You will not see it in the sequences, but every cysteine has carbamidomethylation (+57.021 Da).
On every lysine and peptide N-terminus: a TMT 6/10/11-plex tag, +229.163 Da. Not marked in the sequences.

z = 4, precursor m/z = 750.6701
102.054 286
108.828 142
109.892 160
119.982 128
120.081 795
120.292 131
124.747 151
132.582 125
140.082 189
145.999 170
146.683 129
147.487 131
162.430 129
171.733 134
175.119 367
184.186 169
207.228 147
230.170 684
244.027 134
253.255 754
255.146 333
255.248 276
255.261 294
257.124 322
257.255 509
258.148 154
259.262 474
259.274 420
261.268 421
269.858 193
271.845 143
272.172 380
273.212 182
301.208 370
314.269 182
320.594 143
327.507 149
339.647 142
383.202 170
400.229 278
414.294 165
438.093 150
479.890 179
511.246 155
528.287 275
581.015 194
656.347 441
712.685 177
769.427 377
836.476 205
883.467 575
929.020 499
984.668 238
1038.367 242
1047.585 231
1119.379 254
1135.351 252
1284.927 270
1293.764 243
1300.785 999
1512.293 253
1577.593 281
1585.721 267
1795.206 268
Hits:
* AIATIKEDIEEAGGIFNIQQQPR (secure, 99%)
Bond coverage: 12 of 22
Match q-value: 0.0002
From protein: Eukaryotic translation initiation factor 2 subunit 1 (MGAL_10B055447, A0A8B6DKW8)
Residues: 271-293
Taxon: Mytilus galloprovincialis
Observed mass: 2998.651 Da
Residues whose order the peaks leave open: A3-D8, I9-E11, A12-G14, I15-F16
Ions assigned:
102.054 286 imm. E
108.828 142 unassigned
109.892 160 unassigned
119.982 128 unassigned
120.081 795 imm. F
120.292 131 unassigned
124.747 151 unassigned
132.582 125 unassigned
140.082 189 unassigned
145.999 170 unassigned
146.683 129 unassigned
147.487 131 unassigned
162.430 129 unassigned
171.733 134 unassigned
175.119 367 y1
184.186 169 unassigned
207.228 147 unassigned
230.170 684 whole tag
244.027 134 unassigned
253.255 754 unassigned
255.146 333 y2-NH3
255.248 276 unassigned
255.261 294 unassigned
257.124 322 unassigned
257.255 509 unassigned
258.148 154 unassigned
259.262 474 unassigned
259.274 420 unassigned
261.268 421 unassigned
269.858 193 unassigned
271.845 143 unassigned
272.172 380 y2
273.212 182 a1
301.208 370 b1
314.269 182 unassigned
320.594 143 unassigned
327.507 149 unassigned
339.647 142 unassigned
383.202 170 y3-NH3
400.229 278 y3
414.294 165 b2
438.093 150 unassigned
479.890 179 unassigned
511.246 155 unassigned
528.287 275 y4
581.015 194 unassigned
656.347 441 y5
712.685 177 unassigned
769.427 377 y6
836.476 205 b11++
883.467 575 y7
929.020 499 b14++
984.668 238 unassigned
1038.367 242 unassigned
1047.585 231 unassigned
1119.379 254 unassigned
1135.351 252 unassigned
1284.927 270 unassigned
1293.764 243 unassigned
1300.785 999 b8
1512.293 253 unassigned
1577.593 281 unassigned
1585.721 267 unassigned
1795.206 268 unassigned

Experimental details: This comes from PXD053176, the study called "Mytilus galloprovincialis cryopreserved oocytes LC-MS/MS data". Material from Mytilus galloprovincialis was analysed. Experimental condition: material: oocytes; multiplexed conditions: seawater control, DMSO 1.5 M, ethylene glycol 1.5 M, each cryoprotectant with flash freezing or monitored slow freezing; fraction: 6. Digestion protease: trypsin. Note that the instrument was LTQ Orbitrap Elite.